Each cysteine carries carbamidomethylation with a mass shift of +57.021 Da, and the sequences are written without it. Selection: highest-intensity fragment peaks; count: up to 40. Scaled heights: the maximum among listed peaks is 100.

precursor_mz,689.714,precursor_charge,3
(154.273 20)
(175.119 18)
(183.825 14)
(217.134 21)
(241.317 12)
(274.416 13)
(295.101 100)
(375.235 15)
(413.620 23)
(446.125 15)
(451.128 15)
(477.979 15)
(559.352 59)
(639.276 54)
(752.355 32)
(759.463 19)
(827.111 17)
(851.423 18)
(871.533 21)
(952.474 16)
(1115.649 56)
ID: SHGEDLIVTPFAQILASLR
Conf.: high
Elemental formula: C93H151N25O28 | Calculated mass: 2066.1160 Da | Explained intensity: 51% | Backbone bonds with an ion: 8 of 18 | Precursor neutral mass: 2066.120 Da
Peak annotations: y1 at 175.119 | y3 at 375.235 | y5 at 559.352 | b6 at 639.276 | b7 at 752.355 | b8 at 851.423 | y8 at 871.533 | b9 at 952.474 | y10 at 1115.649

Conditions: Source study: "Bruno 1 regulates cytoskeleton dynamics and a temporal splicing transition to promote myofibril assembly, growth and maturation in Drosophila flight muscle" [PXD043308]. Organism of origin: Drosophila melanogaster. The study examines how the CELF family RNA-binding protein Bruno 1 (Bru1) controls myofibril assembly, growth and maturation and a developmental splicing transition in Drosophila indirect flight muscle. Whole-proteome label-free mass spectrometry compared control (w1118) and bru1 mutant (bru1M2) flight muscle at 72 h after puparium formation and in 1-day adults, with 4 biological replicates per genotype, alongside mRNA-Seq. Recorded for this sample: material: flight muscle. Enzymatic digestion was performed using trypsin. The spectra come from Q Exactive HF, and fragmentation was by HCD.